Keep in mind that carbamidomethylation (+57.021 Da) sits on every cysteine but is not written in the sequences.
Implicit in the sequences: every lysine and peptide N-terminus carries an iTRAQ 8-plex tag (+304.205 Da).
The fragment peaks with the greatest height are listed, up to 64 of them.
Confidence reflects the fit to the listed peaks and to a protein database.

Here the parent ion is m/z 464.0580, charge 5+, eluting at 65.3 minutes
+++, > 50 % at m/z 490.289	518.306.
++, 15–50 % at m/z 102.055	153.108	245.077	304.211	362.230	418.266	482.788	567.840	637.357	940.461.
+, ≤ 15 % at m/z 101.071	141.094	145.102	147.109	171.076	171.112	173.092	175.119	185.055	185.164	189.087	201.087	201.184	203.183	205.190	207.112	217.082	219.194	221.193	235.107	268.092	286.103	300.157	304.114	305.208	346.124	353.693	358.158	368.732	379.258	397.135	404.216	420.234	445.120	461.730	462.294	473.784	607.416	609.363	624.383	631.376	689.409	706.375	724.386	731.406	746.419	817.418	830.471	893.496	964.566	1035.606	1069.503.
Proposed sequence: GQFSTDELVAEVEKR - very high, 99%
Molecular formula: C87[13C]14H166N26[15N]2O33; Mass error: -2.0 ppm; Matched intensity: 76%; Bond coverage: 14 of 14; Protein: Clathrin heavy chain 1 (Cltc, P11442); Neutral mass: 2315.254 Da; Residues whose order the peaks leave open: none
Ion assignments:
175.119 y1 +R
607.416 y2 +K
304.211 y2^2
368.732 y3^2 +E
418.266 y4^2 +V
964.566 y5 +E
482.788 y5^2
1035.606 y6 +A
518.306 y6^2
567.840 y7^2 +V
624.383 y8^2 +L
746.419 y10^2 +DE
362.230 b1 +G
490.289 b2 +Q
637.357 b3 +F
724.386 b4 +S
940.461 b6 +TD
1069.503 b7 +E
473.784 y5-H2O^2
706.375 b4-H2O
462.294 a2
609.363 a3
171.076 internal ST-H2O
171.112 internal VA
173.092 internal AE-CO
189.087 internal ST
201.087 internal AE
207.112 internal FS-CO
217.082 internal TD
235.107 internal FS
245.077 internal DE
286.103 internal STD-H2O
300.157 internal VAE
304.114 internal STD
346.124 internal TDE
358.158 internal DEL
101.071 Imm-Q
102.055 Imm-E
305.208 cleaved tag

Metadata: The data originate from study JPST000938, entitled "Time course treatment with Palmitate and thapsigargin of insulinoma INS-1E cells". Origin (species): Rattus rattus. Experimental condition: material: INS-1E insulinoma cells; strain: INS-1E. The protein sample was treated with trypsin for digestion. Acquisition details: instrument LTQ Orbitrap Velos, fragmentation HCD.